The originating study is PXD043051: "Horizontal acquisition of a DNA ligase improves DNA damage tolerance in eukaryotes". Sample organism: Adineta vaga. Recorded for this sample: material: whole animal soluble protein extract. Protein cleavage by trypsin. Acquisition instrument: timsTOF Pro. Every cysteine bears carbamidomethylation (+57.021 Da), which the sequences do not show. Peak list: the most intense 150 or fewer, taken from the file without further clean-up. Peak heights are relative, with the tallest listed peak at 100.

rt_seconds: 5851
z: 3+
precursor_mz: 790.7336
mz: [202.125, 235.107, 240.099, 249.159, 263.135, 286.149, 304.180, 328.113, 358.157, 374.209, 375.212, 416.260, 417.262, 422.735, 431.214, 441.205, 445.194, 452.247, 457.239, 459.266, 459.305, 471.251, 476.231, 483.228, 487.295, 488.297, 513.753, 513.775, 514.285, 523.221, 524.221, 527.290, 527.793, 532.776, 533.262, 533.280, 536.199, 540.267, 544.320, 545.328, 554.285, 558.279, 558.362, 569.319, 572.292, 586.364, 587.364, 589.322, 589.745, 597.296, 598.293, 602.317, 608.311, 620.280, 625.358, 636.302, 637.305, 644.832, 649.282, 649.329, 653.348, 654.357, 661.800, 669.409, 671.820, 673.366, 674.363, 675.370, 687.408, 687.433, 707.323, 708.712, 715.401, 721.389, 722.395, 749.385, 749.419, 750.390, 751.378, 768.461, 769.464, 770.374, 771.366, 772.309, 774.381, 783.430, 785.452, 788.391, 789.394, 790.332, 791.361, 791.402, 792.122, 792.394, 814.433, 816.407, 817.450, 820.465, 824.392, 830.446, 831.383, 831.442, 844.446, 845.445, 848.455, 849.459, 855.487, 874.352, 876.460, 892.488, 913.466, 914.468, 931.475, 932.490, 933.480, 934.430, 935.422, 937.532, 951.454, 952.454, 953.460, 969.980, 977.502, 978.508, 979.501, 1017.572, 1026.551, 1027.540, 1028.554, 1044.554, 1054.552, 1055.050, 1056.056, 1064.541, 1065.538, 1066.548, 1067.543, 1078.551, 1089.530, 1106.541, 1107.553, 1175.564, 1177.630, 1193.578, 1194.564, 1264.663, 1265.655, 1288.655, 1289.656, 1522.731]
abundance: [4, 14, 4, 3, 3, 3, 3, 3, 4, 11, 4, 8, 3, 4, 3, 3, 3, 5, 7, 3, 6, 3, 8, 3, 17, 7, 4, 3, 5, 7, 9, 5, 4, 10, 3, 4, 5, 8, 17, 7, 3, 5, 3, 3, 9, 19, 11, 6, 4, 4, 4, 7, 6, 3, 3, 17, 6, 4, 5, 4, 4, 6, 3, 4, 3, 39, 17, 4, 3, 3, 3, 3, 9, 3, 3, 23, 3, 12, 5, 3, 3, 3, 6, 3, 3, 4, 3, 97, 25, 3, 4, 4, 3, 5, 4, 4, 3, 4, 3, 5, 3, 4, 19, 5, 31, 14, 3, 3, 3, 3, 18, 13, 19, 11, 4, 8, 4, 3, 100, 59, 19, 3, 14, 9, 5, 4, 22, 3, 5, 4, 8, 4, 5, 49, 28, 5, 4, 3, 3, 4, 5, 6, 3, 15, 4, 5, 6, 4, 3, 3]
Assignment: DFPYLLVEESIIYDEQLQR [99%]
Calculated monoisotopic mass: 2369.1791 Da; Matched intensity: 65%; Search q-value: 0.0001; Neutral mass: 2369.179 Da
Explained peaks: a2 235.107, y2-NH3 286.149, internal PYL 374.209, internal PYL isotope 375.212, y3 416.260, y3 isotope 417.262, internal VEES 445.194, y7^2 476.231, internal PYLL 487.295, internal PYLL isotope 488.297, b4 523.221, y4-NH3 527.290, y8^2 532.776, y8^2 isotope 533.280, internal YDEQ 536.199, y4 544.320, y4 isotope 545.328, internal PYLLV 586.364, internal PYLLV isotope 587.364, y9^2 589.322, a5 608.311, b5 636.302, b5 isotope 637.305, y5 673.366, internal PYLLVE 715.401, a6 721.389, b6 749.385, b6 isotope 750.390, y6-H2O 770.374, y6-NH3 771.366, y6 788.391, y6 isotope 789.394, a7 820.465, b7-H2O 830.446, b7-H2O isotope 831.442, b7 848.455, b7 isotope 849.459, y7-NH3 934.430, y7 951.454, y7 isotope 952.454, y7 2nd isotope 953.460, b8 977.502, b8 isotope 978.508, y17^2 1054.552, y17^2 isotope 1055.050, y8 1064.541, y8 isotope 1065.538, y8 2nd isotope 1066.548, y8 3rd isotope 1067.543, a9 1078.551, b9 1106.541, b9 isotope 1107.553, b10-H2O 1175.564, y9 1177.630, b10 1193.578, y10 1264.663, b11-H2O 1288.655, b11-H2O isotope 1289.656, y12 1522.731